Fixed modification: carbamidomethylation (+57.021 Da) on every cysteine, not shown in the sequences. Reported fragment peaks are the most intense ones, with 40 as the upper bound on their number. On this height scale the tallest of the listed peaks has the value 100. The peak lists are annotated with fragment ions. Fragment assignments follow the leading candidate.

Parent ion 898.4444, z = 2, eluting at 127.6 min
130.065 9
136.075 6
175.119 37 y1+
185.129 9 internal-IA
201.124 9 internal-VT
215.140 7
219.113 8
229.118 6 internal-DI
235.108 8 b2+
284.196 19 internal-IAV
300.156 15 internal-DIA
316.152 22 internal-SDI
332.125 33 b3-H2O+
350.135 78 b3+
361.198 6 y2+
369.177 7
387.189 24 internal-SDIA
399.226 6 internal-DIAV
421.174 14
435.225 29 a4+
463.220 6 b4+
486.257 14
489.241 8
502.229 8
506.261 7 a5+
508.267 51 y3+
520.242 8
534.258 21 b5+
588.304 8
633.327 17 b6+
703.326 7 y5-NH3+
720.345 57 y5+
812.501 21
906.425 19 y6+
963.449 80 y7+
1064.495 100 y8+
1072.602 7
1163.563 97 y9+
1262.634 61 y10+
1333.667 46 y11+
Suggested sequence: FSDIAVVTGWPDFWR
Probability correct: 0.99
Elemental formula: C87H118N20O22
Error: +0.7 ppm
Intensity explained: 88%
Bond coverage: 12 of 14
Protein match: SAM-dependent methyltransferase (Pden_2584, A1B577)
Protein positions: 53-67
Protein's organism: Paracoccus denitrificans
Precursor neutral mass: 1794.874 Da
Order taken from the database: F1-S2, P11-D12

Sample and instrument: Species of origin: Paracoccus denitrificans PD1222. The sample: strain: PD1222; material: cells; time: mid-exponential phase; extract: SDS lysate, tryptic peptides (SP3). The digestion used trypsin. MS instrument: Q Exactive.